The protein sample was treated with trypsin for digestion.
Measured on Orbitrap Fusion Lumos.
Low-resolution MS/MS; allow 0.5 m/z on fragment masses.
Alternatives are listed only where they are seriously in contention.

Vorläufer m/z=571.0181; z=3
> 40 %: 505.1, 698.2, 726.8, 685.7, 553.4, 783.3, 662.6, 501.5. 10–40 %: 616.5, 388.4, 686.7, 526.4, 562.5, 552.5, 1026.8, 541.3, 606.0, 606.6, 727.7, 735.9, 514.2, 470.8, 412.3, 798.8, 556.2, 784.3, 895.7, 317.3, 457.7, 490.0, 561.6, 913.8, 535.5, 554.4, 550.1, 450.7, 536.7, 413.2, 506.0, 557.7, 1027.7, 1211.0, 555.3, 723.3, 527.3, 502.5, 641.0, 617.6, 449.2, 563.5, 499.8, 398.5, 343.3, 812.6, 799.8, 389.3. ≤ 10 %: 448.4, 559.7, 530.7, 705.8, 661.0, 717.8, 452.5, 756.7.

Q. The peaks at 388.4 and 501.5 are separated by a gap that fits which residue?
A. The difference is 113.1, which corresponds to leucine or isoleucine (L/I), residue mass 113.1.

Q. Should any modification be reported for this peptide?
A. None to report.

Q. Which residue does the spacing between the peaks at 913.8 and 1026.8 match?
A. They sit 113.0 apart, and that matches leucine or isoleucine (L/I) (residue mass 113.1).

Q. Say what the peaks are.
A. 317.3 (y3+) | 343.3 (a3+ or y7++) | 388.4 (y4+) | 389.3 (y4+ isotope) | 450.7 (y9++) | 457.7 (b9++) | 501.5 (y5+) | 502.5 (y5+ isotope) | 505.1 (b10-H2O++) | 514.2 (b10++) | 536.7 (y11++) | 541.3 (b5+) | 561.6 (b11-H2O++) | 606.0 (b12++) | 662.6 (b13++) | 685.7 (y7+) | 686.7 (y7+ isotope) | 698.2 (b14++) | 717.8 (b15-H2O++) | 726.8 (b15++) | 735.9 (y15++) | 783.3 (b16++) | 798.8 (y8+) | 812.6 (b8+) | 913.8 (b9+) | 1026.8 (b10+) | 1027.7 (b10+ isotope) | 1211.0 (b12+)

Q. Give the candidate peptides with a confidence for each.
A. LQEGIVTATLLALAGLK, probability 99%

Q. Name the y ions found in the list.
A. y3, y4, y5, y7, y8, y9, y11 and y15.

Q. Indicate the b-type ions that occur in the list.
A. b5, b8, b9, b10, b12, b13, b14, b15 and b16.